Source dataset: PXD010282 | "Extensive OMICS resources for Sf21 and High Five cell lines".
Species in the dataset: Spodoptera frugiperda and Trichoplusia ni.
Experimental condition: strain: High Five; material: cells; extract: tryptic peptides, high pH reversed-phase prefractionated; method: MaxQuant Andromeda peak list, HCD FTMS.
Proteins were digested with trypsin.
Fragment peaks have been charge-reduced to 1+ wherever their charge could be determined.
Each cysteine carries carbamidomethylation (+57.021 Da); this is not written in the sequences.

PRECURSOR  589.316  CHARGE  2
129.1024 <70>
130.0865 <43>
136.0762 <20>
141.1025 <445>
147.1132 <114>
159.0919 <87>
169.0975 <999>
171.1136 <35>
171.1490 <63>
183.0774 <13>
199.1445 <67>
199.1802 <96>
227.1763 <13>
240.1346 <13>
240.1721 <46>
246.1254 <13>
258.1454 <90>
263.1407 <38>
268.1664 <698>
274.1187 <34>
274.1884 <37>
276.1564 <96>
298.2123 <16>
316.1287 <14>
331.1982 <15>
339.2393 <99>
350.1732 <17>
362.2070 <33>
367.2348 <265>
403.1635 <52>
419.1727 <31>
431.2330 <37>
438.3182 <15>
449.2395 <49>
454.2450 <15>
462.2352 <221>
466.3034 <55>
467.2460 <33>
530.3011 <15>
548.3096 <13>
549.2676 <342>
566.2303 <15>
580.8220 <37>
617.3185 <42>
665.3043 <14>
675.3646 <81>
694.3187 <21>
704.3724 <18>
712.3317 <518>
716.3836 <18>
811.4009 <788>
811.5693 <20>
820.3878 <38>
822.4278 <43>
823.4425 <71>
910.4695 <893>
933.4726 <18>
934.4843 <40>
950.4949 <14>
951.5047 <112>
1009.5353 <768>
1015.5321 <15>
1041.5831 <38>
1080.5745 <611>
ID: PAVVVYSWEK
How sure: 99%
Other possibilities: none in contention
Chemical formula: C57H84N12O15
Share of listed intensity explained: 89%
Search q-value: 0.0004
Organism: Trichoplusia ni
Precursor neutral mass: 1176.617 Da
Labelled peaks:
129.1024 <70> y1-H2O
130.0865 <43> y1-NH3
136.0762 <20> Imm-Y
141.1025 <445> a2
147.1132 <114> y1
159.0919 <87> Imm-W
169.0975 <999> b2
171.1136 <35> internal-AV
171.1490 <63> internal-VV-CO
183.0774 <13> unassigned
199.1445 <67> internal-VV
199.1802 <96> unassigned
227.1763 <13> unassigned
240.1346 <13> unassigned
240.1721 <46> a3
246.1254 <13> internal-SW-CO
258.1454 <90> y2-H2O
263.1407 <38> internal-VY
268.1664 <698> b3
274.1187 <34> internal-SW
274.1884 <37> unassigned
276.1564 <96> y2
298.2123 <16> internal-VVV
316.1287 <14> internal-WE
331.1982 <15> unassigned
339.2393 <99> a4
350.1732 <17> internal-VYS
362.2070 <33> internal-VVY
367.2348 <265> b4
403.1635 <52> internal-SWE
419.1727 <31> unassigned
431.2330 <37> unassigned
438.3182 <15> unassigned
449.2395 <49> internal-VVYS
454.2450 <15> unassigned
462.2352 <221> y3
466.3034 <55> b5
467.2460 <33> unassigned
530.3011 <15> unassigned
548.3096 <13> unassigned
549.2676 <342> y4
566.2303 <15> unassigned
580.8220 <37> unassigned
617.3185 <42> unassigned
665.3043 <14> unassigned
675.3646 <81> unassigned
694.3187 <21> y5-H2O
704.3724 <18> unassigned
712.3317 <518> y5
716.3836 <18> unassigned
811.4009 <788> y6
811.5693 <20> unassigned
820.3878 <38> unassigned
822.4278 <43> unassigned
823.4425 <71> unassigned
910.4695 <893> y7
933.4726 <18> unassigned
934.4843 <40> unassigned
950.4949 <14> unassigned
951.5047 <112> unassigned
1009.5353 <768> y8
1015.5321 <15> unassigned
1041.5831 <38> unassigned
1080.5745 <611> y9